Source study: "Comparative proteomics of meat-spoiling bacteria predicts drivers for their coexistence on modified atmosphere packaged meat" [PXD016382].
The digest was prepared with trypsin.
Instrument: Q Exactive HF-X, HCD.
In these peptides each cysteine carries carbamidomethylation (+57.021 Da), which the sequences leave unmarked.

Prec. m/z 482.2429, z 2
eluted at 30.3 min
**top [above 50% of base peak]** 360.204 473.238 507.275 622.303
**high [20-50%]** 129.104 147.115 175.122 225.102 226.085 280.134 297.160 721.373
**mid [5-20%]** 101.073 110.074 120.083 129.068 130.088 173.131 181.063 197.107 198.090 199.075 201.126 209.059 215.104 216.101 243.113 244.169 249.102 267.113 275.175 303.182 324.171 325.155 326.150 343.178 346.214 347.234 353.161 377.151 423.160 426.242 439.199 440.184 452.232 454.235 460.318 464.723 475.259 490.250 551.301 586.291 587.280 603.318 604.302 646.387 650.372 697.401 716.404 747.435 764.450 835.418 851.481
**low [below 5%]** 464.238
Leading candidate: QNVDFGQR [secure]
Modified residues: none
Calculated mass: 962.4570 Da
Cleavages seen: 7 of 7
From protein: Glycosyl transferase family 1 domain-containing protein (CNY62_04685, A0A1D2LXV5)
Residues: 12-19
Order not shown by the fragments: none
Annotation:
507.275: y4
622.303: y5
473.238: precursor-H2O++
360.204: y3
721.373: y6
225.102: b2-H2O
175.122: y1
226.085: b2-NH3
101.073: a1
325.155: b3-NH3
439.199: b4-H2O
243.113: b2
835.418: y7
120.083: imm(F)
440.184: b4-NH3
324.171: b3-H2O
303.182: y2
343.178: y3-NH3
490.250: y4-NH3
215.104: internal VD
Likely interfering peptide: TNTGELTVK [z=2] - y1 147.115, b2 216.101, y3 347.234, y4 460.318, y6 646.387, y7 747.435